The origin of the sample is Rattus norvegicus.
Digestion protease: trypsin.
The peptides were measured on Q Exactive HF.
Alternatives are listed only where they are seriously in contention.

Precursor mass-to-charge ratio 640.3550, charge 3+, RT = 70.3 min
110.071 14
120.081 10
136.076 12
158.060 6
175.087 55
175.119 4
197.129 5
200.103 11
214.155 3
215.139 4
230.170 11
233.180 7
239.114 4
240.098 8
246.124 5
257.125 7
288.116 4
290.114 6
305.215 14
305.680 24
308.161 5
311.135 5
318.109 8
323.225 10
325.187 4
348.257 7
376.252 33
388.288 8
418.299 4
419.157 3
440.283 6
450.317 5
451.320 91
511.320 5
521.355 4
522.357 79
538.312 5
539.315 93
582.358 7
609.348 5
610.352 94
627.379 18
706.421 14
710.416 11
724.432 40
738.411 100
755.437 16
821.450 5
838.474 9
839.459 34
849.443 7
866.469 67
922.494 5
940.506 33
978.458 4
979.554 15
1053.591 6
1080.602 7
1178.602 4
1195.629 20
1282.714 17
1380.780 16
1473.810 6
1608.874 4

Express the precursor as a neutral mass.
Neutral mass: 1918.043 Da; formula: (m/z − 1.00728) × 3.

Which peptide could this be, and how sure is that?
#1 [+304.2071]-AYAQQLTDW[+15.9949]AK[+304.2071], 0.90

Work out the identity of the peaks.
451.32 [y1], 522.36 [y2], 724.43 [y3], 839.46 [y4], 940.51 [y5], 1053.59 [y6], 376.25 [b1], 539.32 [b2], 610.35 [b3], 738.41 [b4], 866.47 [b5], 979.55 [b6], 1080.60 [b7], 1195.63 [b8], 706.42 [y3-H2O], 821.45 [y4-H2O], 922.49 [y5-H2O], 849.44 [b5-NH3], 1178.60 [b8-NH3], 348.26 [a1], 511.32 [a2], 582.36 [a3], 710.42 [a4], 838.47 [a5], 197.13 [internal LT-H2O], 200.10 [internal AQ], 215.14 [internal LT], 257.13 [internal QQ], 290.11 [internal DW[+15.9949]-CO], 318.11 [internal DW[+15.9949]], 419.16 [internal TDW[+15.9949]], 136.08 [immonium Y], 305.22 [tag ion]

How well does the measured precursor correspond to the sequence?
By calculation the m/z is 640.3555, which means an error of -0.7 ppm.

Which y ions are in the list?
y1, y2, y3, y4, y5 and y6.